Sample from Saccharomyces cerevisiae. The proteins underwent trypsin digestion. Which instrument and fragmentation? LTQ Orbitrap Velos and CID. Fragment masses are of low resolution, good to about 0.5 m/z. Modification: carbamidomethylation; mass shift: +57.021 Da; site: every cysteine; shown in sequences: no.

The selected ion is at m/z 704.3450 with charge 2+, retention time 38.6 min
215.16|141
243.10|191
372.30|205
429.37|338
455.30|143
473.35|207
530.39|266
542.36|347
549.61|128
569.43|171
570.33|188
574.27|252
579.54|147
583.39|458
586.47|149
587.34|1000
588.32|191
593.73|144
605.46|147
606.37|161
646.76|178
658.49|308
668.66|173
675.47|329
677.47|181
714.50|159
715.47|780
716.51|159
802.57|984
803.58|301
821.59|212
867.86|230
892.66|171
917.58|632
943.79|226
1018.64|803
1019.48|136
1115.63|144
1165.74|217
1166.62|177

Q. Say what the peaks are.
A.
429.37  y3
530.39  y4
587.34  y5
658.49  y6
715.47  y7
802.57  y8
917.58  y9
1018.64  y10
1165.74  y11
583.39  y11++
606.37  b5
821.59  b8
569.43  y5-H2O
570.33  y5-NH3
372.30  b3-H2O
473.35  b4-H2O
675.47  b6-H2O
215.16  a2
716.51  y7 M+1
803.58  y8 M+1
1019.48  y10 M+1
1166.62  y11 M+1

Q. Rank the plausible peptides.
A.
1. ELFTDSGAGTMIR[Label:13C(6)15N(4)] [almost certain, 99%]

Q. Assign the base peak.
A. The ion y5 gives the peak at m/z 587.34; it corresponds to the last 5 residues (GTMIR), charge 1+.

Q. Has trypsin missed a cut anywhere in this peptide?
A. Missed sites: 0.

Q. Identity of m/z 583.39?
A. m/z 583.39 is labelled y11++, which refers to the last 11 residues (FTDSGAGTMIR), charge 2+.